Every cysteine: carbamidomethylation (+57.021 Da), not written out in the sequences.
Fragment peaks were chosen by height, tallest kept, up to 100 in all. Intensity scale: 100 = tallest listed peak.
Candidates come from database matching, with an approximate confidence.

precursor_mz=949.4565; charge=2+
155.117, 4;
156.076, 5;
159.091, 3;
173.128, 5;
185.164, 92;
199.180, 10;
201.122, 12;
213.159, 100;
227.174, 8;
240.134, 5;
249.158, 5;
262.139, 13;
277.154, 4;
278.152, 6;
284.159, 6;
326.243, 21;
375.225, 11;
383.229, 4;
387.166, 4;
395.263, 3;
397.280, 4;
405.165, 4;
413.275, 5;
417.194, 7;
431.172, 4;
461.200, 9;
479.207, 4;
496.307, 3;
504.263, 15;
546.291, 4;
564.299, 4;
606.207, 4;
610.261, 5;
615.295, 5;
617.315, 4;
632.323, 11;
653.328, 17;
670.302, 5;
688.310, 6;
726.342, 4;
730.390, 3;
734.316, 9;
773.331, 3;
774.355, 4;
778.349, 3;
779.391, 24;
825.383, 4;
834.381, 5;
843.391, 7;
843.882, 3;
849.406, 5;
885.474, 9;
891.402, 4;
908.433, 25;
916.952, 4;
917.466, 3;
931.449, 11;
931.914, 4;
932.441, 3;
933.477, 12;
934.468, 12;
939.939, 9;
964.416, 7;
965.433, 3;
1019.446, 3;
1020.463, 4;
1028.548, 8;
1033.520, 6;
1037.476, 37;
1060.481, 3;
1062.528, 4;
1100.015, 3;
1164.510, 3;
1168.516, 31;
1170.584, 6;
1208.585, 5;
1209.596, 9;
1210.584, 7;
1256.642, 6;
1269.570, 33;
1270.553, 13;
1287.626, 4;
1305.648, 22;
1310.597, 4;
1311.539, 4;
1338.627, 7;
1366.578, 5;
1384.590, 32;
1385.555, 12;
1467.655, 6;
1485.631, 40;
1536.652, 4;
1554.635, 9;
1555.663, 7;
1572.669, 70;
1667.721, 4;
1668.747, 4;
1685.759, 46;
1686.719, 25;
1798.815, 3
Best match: VILSTDTMEEFQELDK
Reliability: 99%
Modifications: none; Chemical formula: C82H132N18O31S; Monoisotopic mass: 1896.9027 Da; Mass error: -2.2 ppm; Share of listed intensity explained: 62%; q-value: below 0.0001; Source protein: Mitochondrial nucleoid factor 1 (LOC100773172, G3I6V1); Observed mass: 1896.898 Da; Residues the ladder does not order: V1-I2, D15-K16
Peak assignments: 173.128 int LS-CO, 185.164 a2, 199.180 int IL-CO, 201.122 int LS, 213.159 b2, 227.174 int IL, 262.139 y2, 326.243 b3, 375.225 y3, 395.263 b4-H2O, 413.275 b4, 417.194 int LSTD, 496.307 b5-H2O, 504.263 y4, 615.295 y5-NH3, 632.323 y5, 730.390 b7, 734.316 y12-H2O++, 779.391 y6, 834.381 y14-H2O++, 891.402 y7-NH3, 908.433 y7, 1037.476 y8, 1168.516 y9, 1269.570 y10, 1366.578 y11-H2O, 1384.590 y11, 1485.631 y12, 1572.669 y13, 1685.759 y14

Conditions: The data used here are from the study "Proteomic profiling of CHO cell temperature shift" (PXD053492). Sample species: Cricetulus griseus. Sample conditions: strain: CHO-K1 (monoclonal antibody producing); material: cells; medium: SFM-II; treatment: temperature shift to 31 °C. Proteolytic enzyme: trypsin. Note that the data were acquired on Orbitrap Eclipse with HCD fragmentation.